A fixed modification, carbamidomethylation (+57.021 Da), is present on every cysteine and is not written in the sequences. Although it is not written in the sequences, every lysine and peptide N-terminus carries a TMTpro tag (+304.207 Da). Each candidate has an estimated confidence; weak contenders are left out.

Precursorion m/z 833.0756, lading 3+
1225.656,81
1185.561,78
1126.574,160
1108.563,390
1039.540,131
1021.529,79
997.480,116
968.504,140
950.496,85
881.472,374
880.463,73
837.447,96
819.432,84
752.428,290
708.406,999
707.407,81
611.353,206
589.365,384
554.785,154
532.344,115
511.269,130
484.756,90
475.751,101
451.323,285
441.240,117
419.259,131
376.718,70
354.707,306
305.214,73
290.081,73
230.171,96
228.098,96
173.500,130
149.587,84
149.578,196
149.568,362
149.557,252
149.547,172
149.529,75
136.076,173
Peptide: NIGYESASVSSTCEPCK
How sure: secure, 99%
Modified residues: only the fixed ones
Monoisotopic mass: 2496.2122 Da
Intensity explained: 67%
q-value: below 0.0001
Protein match: Pericentriolar material 1 protein (Pcm1, Q9R0L6)
Residues: 1310-1326
Species: Mus musculus
Precursor neutral mass: 2496.205 Da
Fragment ions: 451.323 (y1), 611.353 (y2), 708.406 (y3), 354.707 (y3^2), 837.447 (y4), 997.480 (y5), 1185.561 (y7), 419.259 (b1), 532.344 (b2), 589.365 (b3), 752.428 (b4), 881.472 (b5), 968.504 (b6), 1039.540 (b7), 1126.574 (b8), 819.432 (y4-18), 950.496 (b6-18), 1021.529 (b7-18), 1108.563 (b8-18), 290.081 (int(CE)), 136.076 (immonium Y), 305.214 (whole tag)

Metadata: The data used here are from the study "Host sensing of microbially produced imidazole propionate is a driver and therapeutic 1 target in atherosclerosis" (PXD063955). The analysed material came from Mus musculus. Enzyme: trypsin. MS/MS on Orbitrap Fusion, fragmentation by HCD.